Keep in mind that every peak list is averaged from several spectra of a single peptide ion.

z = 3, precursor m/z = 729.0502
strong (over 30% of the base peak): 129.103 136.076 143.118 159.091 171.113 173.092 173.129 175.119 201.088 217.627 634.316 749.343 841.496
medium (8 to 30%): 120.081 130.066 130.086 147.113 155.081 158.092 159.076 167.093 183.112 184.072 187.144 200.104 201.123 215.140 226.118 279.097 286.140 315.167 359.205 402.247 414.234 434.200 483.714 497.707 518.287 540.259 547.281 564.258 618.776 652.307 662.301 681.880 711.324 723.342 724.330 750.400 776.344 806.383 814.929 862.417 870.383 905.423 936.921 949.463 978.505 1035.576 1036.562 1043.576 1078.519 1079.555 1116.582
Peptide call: GLDASIEHDIVH(cam)GLQALPSR
Est. probability: 90%
Other candidates: nothing close
Mods: carbamidomethylation on H12 | Chemical formula: C94H153N29O31 | From protein: Glutamine--fructose-6-phosphate aminotransferase [isomerizing] (glmS, P17169) | Residues: 425-444 | Order not fixed by the main ion series: G1-L2, A4-I6, E7-H8, D9-V11, G13-L17, P18-S19
Fragment assignments: a2 = 143.118, y1-NH3 = 158.092, b2 = 171.113, y1 = 175.119, b3 = 286.140, y3 = 359.205, y9 2+ = 518.287, y12 2+ = 681.880, y14 2+ = 814.929, y8 = 841.496, y9 = 1035.576, y9 13C = 1036.562

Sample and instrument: The sample was taken from Escherichia coli. Precursors were fragmented using HCD.